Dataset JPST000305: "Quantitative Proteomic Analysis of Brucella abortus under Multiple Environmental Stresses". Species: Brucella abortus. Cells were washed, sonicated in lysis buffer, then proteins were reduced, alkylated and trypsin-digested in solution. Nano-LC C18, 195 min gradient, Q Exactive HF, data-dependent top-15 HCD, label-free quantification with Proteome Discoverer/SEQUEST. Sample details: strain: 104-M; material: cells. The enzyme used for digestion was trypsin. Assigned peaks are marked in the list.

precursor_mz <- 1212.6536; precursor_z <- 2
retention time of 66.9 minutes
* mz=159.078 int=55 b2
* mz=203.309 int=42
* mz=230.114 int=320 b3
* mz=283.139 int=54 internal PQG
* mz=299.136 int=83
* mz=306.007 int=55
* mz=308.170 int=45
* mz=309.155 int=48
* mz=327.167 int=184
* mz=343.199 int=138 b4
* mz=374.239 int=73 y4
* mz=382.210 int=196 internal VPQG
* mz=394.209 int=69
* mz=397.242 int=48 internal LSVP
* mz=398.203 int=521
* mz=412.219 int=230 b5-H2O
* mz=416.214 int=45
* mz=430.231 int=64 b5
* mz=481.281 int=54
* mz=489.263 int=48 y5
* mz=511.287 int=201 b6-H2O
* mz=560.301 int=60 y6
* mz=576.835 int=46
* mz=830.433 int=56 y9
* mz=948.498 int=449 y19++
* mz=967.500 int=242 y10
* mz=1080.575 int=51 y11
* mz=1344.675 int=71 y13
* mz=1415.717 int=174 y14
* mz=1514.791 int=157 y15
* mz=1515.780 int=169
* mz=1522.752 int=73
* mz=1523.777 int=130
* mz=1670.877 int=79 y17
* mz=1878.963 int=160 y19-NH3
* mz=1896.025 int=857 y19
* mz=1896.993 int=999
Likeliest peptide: SAALSVPQGVVATYIHNGVADGLGK
Posterior probability: 99%
Other possibilities: none
Modifications: none
Chemical formula: C107H174N30O34
Calculated mass: 2423.2809 Da
Error: +4.9 ppm
Explained intensity: 60%
Bond coverage: 15 of 24
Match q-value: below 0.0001
Protein: Elongation factor Ts (tsf, Q57CX8)
Neutral mass: 2423.293 Da